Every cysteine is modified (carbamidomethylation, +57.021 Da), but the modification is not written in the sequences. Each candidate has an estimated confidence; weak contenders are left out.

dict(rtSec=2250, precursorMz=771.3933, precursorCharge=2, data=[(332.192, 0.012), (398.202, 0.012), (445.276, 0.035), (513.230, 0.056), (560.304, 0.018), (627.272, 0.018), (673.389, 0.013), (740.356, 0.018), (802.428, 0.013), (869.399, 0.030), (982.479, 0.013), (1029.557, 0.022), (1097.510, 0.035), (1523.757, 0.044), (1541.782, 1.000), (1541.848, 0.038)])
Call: QS(-18.01)SLDNLEIDLNAK
Estimated probability: 35%
Other possibilities: QSS(-18.01)LDNLEIDLNAK [35%]; QSSLD(-18.01)NLEIDLNAK [20%]
Source protein: ExbD-family protein (CCNA_00324, A0A0H3C4A4) | Residues: 88-101
Identified fragments, taking the likeliest candidate: 332.192: y3 +NAK, 445.276: y4 +L, 560.304: y5 +D, 673.389: y6 +I, 802.428: y7 +E, 1029.557: y9 +NL, 398.202: b4, 513.230: b5 +D, 627.272: b6 +N, 740.356: b7 +L, 869.399: b8 +E, 982.479: b9 +I, 1097.510: b10 +D, 1541.782: precursor

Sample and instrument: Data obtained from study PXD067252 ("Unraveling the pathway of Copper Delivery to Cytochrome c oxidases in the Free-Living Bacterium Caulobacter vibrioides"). The sample analysed here came from Caulobacter vibrioides NA1000. The sample: strain: NA1000; material: whole cells. Peptides were generated by digestion with trypsin. Instrument = timsTOF Pro.